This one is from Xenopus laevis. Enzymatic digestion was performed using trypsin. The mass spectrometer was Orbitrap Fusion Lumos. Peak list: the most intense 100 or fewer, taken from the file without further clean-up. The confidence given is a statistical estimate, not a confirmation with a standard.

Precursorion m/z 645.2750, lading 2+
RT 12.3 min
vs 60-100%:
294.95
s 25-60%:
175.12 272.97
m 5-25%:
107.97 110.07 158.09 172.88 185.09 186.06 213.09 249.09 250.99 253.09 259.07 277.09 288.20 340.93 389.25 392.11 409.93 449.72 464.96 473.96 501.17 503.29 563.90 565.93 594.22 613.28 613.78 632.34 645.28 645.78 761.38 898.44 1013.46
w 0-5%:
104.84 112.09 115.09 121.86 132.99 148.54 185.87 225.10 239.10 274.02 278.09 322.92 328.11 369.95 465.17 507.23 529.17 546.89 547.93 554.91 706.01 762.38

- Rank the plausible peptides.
  M[Oxidation]EDHEENTLR (prob. 0.99)

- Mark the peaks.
  175.12 y1 | 288.20 y2 | 389.25 y3 | 503.29 y4 | 632.34 y5 | 761.38 y6 | 898.44 y7 | 449.72 y7(2+) | 1013.46 y8 | 507.23 y8(2+) | 277.09 b2 | 392.11 b3 | 529.17 b4 | 158.09 y1-NH3 | 213.09 b2-CH4SO | 259.07 b2-H2O | 328.11 b3-CH4SO | 465.17 b4-CH4SO | 594.22 b5-CH4SO | 249.09 a2 | 501.17 a4 | 613.28 p-CH4SO(2+) | 645.28 p(2+) | 110.07 imm H | 112.09 imm R-NH3 | 613.78 p-CH4SO(2+) 13C | 645.78 p(2+) 13C | 762.38 y6 13C

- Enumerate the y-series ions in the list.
  y1, y2, y3, y4, y5, y6, y7 and y8.

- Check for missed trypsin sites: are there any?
  None present.

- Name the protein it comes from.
  ATPase family, AAA domain containing 2B L homeolog isoform X1 (atad2b.L, A0A1L8GBQ6), residues 919 to 928 (not unique: other genes encoding it, 2).

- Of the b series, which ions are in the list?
  b2, b3 and b4.